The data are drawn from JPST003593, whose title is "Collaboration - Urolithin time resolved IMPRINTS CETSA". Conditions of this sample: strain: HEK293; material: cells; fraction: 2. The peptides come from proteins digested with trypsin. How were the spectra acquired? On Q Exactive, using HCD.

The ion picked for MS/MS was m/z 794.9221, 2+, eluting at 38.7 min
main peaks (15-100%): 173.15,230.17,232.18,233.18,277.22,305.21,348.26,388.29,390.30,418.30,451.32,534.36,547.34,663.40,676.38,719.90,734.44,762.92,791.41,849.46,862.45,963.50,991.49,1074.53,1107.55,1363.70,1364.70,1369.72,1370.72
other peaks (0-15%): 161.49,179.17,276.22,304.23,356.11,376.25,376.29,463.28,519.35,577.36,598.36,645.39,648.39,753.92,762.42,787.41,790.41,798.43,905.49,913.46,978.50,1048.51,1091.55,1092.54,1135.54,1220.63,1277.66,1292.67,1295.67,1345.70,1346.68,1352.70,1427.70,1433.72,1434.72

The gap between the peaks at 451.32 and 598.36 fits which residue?
The gap is 147.04, which matches methionine (M) with oxidation, residue mass 147.04.

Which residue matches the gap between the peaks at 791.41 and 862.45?
A gap of 71.04 fits alanine (A), residue mass 71.04.

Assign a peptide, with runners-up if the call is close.
[TMTpro]-LEEDAEM[Oxidation]K[TMTpro]
Conf.: confident
Alternatives: n/a

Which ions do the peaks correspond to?
| m/z | ion |
|---|---|
| 305.21 | whole tag |
| 390.30 | a1 |
| 418.30 | b1 |
| 451.32 | y1 |
| 519.35 | a2 |
| 534.36 | y2-CH4SO |
| 547.34 | b2 |
| 598.36 | y2 |
| 648.39 | a3 |
| 663.40 | y3-CH4SO |
| 676.38 | b3 |
| 734.44 | y4-CH4SO |
| 762.92 | prec-CH4SO^2+ |
| 791.41 | b4 |
| 798.43 | y4 |
| 849.46 | y5-CH4SO |
| 862.45 | b5 |
| 913.46 | y5 |
| 963.50 | a6 |
| 978.50 | y6-CH4SO |
| 991.49 | b6 |
| 1074.53 | b7-CH4SO |
| 1107.55 | y7-CH4SO |

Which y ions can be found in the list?
y1, y2, y4 and y5.

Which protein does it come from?
Lupus La protein (SSB, P05455), residues 217 to 224.

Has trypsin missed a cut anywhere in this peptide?
The peptide contains none.

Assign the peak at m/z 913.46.
Assignment for m/z 913.46: y5, i.e. the last 5 residues (DAEMK), charge 1+.